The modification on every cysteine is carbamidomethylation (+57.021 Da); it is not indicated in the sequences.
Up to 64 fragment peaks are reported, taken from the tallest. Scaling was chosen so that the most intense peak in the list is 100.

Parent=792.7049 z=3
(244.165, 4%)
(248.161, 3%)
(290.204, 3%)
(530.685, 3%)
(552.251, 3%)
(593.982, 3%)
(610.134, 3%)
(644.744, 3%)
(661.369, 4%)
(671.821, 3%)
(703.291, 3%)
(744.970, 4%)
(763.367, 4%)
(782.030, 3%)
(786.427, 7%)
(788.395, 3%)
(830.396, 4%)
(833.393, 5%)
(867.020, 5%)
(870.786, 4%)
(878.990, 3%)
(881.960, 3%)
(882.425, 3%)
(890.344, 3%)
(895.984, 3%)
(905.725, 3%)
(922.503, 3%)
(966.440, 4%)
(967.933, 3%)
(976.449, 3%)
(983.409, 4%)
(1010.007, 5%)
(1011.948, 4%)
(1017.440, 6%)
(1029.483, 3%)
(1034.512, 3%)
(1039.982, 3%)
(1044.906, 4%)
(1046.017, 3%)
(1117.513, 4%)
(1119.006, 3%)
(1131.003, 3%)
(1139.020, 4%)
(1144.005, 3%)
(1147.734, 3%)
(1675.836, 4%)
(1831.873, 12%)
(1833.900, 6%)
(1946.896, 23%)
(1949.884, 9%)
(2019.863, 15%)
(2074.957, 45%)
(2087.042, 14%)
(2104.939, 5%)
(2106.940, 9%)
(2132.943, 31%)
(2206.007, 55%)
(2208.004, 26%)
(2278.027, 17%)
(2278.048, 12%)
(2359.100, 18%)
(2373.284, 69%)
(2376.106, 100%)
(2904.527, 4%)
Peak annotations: no ion series assigned
What it could be: unassigned
Precursor neutral mass: 2375.093 Da

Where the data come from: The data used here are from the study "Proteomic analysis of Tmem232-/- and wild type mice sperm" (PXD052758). Derived from Mus musculus. Experimental condition: material: sperm from caudal epididymis; time: 8 weeks old; multiplexed genotypes: Tmem232 knockout and wild type. The peptides come from proteins digested with trypsin. Spectra were acquired on timsTOF Pro. The software merged each recognised isotope cluster into one peak at charge 1.